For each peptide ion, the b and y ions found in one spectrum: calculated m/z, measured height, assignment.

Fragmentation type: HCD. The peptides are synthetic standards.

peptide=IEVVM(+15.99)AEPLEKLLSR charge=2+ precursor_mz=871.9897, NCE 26
<peaks>
175.119:7 [y1]
243.134:44 [b2]
262.151:12 [y2]
342.202:45 [b3]
375.235:12 [y3]
441.271:12 [b4]
488.319:7 [y4]
588.306:10 [b5]
616.414:13 [y5]
651.858:30 [y11^2]
659.343:11 [b6]
701.392:60 [y12^2]
750.926:70 [y13^2]
788.386:23 [b7]
815.448:11 [y14^2]
955.594:100 [y8]
1084.636:34 [y9]
1155.673:45 [y10]
1302.709:34 [y11]
1401.777:9 [y12]
</peaks>

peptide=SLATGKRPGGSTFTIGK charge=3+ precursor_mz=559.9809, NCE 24
<peaks>
147.113:7 [y1]
201.123:31 [b2]
204.134:9 [y2]
272.160:9 [b3]
317.218:3 [y3]
357.716:3 [b7^2]
373.208:2 [b4]
624.857:4 [y12^2]
630.838:2 [b13^2]
653.367:26 [y13^2]
681.362:8 [b14^2]
703.891:43 [y14^2]
737.904:10 [b15^2]
739.410:100 [y15^2]
766.415:6 [b16^2]
964.510:3 [y10]
</peaks>

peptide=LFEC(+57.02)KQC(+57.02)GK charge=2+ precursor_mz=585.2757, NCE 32
<peaks>
147.113:13 [y1]
204.134:15 [y2]
261.160:42 [b2]
364.165:24 [y3]
390.202:7 [b3]
390.678:20 [y6^2]
455.199:27 [y7^2]
492.223:18 [y4]
528.734:100 [y8^2]
550.233:4 [b4]
620.318:23 [y5]
780.349:56 [y6]
806.387:5 [b6]
909.392:91 [y7]
966.417:4 [b7]
1023.439:2 [b8]
1056.460:18 [y8]
</peaks>

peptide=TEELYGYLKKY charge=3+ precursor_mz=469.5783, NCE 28
<peaks>
182.081:18 [y1]
231.098:56 [b2]
276.181:2 [y4^2]
310.176:21 [y2]
357.713:4 [y5^2]
360.140:13 [b3]
386.224:14 [y6^2]
438.271:15 [y3]
467.755:46 [y7^2]
473.224:5 [b4]
524.297:33 [y8^2]
551.355:15 [y4]
588.819:100 [y9^2]
613.327:2 [b10^2]
653.340:43 [y10^2]
693.309:2 [b6]
714.419:8 [y5]
771.440:39 [y6]
934.503:32 [y7]
1047.587:4 [y8]
</peaks>

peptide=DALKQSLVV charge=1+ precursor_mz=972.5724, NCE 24
<peaks>
300.155:5 [b3]
428.250:11 [b4]
545.329:6 [y5]
643.341:16 [b6]
673.424:7 [y6]
756.425:47 [b7]
786.508:4 [y7]
855.493:100 [b8]
857.545:7 [y8]
</peaks>

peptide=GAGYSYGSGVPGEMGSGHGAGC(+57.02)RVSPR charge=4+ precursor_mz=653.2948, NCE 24
<peaks>
129.066:2 [b2]
175.119:1 [y1]
186.087:5 [b3]
349.151:8 [b4]
416.216:1 [y7^2]
433.211:2 [y13^3]
436.183:8 [b5]
476.891:2 [y14^3]
480.246:2 [y9^2]
548.775:2 [y10^2]
571.263:100 [y17^3]
577.286:3 [y11^2]
599.246:5 [b6]
604.286:4 [y18^3]
620.802:2 [y12^2]
623.293:7 [y19^3]
649.313:37 [y13^2]
652.304:8 [y20^3]
656.267:1 [b7]
671.311:27 [y21^3]
714.833:8 [y14^2]
725.665:18 [y22^3]
754.676:19 [y23^3]
779.354:3 [y15^2]
807.865:5 [y16^2]
809.031:1 [y24^3]
828.038:2 [y25^3]
831.425:1 [y7]
856.391:77 [y17^2]
899.389:4 [b10]
905.925:2 [y18^2]
934.436:3 [y19^2]
977.952:2 [y20^2]
1006.463:5 [y21^2]
</peaks>

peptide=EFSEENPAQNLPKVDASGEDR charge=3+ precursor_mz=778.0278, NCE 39
<peaks>
175.119:33 [y1]
277.118:9 [b2]
290.146:18 [y2]
364.150:2 [b3]
419.188:3 [y3]
476.210:6 [y4]
488.738:5 [y9^2]
493.193:1 [b4]
537.265:11 [y10^2]
563.242:9 [y5]
634.279:63 [y6]
714.857:3 [y13^2]
749.306:30 [y7]
798.902:8 [y15^2]
848.374:25 [y8]
855.924:1 [y16^2]
976.469:10 [y9]
1073.522:100 [y10]
1186.606:13 [y11]
1300.649:14 [y12]
1428.708:4 [y13]
1499.745:3 [y14]
1596.798:2 [y15]
</peaks>

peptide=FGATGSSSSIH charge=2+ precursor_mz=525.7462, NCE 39
<peaks>
156.077:100 [y1]
205.097:81 [b2]
269.161:17 [y2]
276.134:13 [b3]
356.193:8 [y3]
377.182:2 [b4]
443.225:8 [y4]
530.257:10 [y5]
617.289:8 [y6]
674.310:18 [y7]
775.358:9 [y8]
846.395:2 [y9]
903.417:7 [y10]
</peaks>

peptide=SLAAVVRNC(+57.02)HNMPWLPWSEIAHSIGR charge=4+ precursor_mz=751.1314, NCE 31
<peaks>
175.119:18 [y1]
201.123:48 [b2]
232.140:10 [y2]
272.160:24 [b3]
285.161:15 [y5^2]
320.680:13 [y6^2]
343.198:17 [b4]
345.224:7 [y3]
377.222:9 [y7^2]
432.257:23 [y4]
442.266:5 [b5]
485.259:7 [y9^2]
550.291:7 [y14^3]
554.788:17 [b10^2]
569.315:42 [y5]
578.299:10 [y10^2]
611.809:100 [b11^2]
626.825:86 [y11^2]
640.353:43 [y6]
677.329:64 [b12^2]
678.338:17 [b17^3]
683.367:27 [y12^2]
725.856:11 [b13^2]
753.437:20 [y7]
818.895:30 [b14^2]
824.933:43 [y14^2]
875.437:52 [b15^2]
882.479:13 [y8]
887.109:7 [y22^3]
890.454:7 [y15^2]
910.788:8 [y23^3]
934.467:26 [y24^3]
969.511:30 [y9]
971.509:17 [b9]
1060.520:8 [b18^2]
1108.568:8 [b10]
1155.591:12 [y10]
1252.643:66 [y11]
1353.651:12 [b12]
1365.727:7 [y12]
</peaks>

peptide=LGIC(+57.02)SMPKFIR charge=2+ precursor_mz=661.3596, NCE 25
<peaks>
171.113:5 [b2]
175.119:17 [y1]
284.197:12 [b3]
288.203:5 [y2]
396.233:2 [y6^2]
435.271:10 [y3]
444.228:12 [b4]
519.765:87 [y8^2]
531.260:6 [b5]
563.366:3 [y4]
576.307:54 [y9^2]
604.818:60 [y10^2]
660.419:100 [y5]
662.300:11 [b6]
791.460:21 [y6]
878.492:54 [y7]
887.448:2 [b8]
1034.516:3 [b9]
1038.522:51 [y8]
1147.600:9 [b10]
1208.628:2 [y10]
</peaks>

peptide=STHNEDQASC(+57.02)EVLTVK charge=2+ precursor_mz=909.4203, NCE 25
<peaks>
147.113:14 [y1]
246.181:15 [y2]
326.146:26 [b3]
347.229:24 [y3]
440.189:20 [b4]
460.313:12 [y4]
559.381:9 [y5]
569.231:21 [b5]
630.233:8 [b11^2]
679.768:10 [b12^2]
684.258:17 [b6]
786.833:6 [b14^2]
812.317:24 [b7]
815.380:100 [y14^2]
865.904:11 [y15^2]
883.354:13 [b8]
935.487:12 [y8]
1006.524:22 [y9]
1134.582:18 [y10]
1249.609:13 [y11]
1259.459:6 [b11]
1358.528:21 [b12]
1378.652:18 [y12]
1471.612:11 [b13]
1492.695:29 [y13]
</peaks>

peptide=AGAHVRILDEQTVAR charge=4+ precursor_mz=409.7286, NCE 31
<peaks>
129.066:19 [b2]
173.116:2 [y3^2]
175.119:69 [y1]
200.103:1 [b3]
223.640:2 [y4^2]
246.156:100 [y2]
296.669:20 [b6^2]
337.162:9 [b4]
345.224:65 [y3]
353.211:13 [b7^2]
436.230:9 [b5]
446.272:55 [y4]
466.246:3 [y8^2]
467.267:84 [b9^2]
522.290:10 [y14^3]
522.788:9 [y9^2]
531.788:47 [b10^2]
574.331:5 [y5]
595.817:15 [b11^2]
600.838:3 [y10^2]
646.341:28 [b12^2]
705.415:10 [b7]
818.500:7 [b8]
933.526:11 [b9]
1062.569:8 [b10]
</peaks>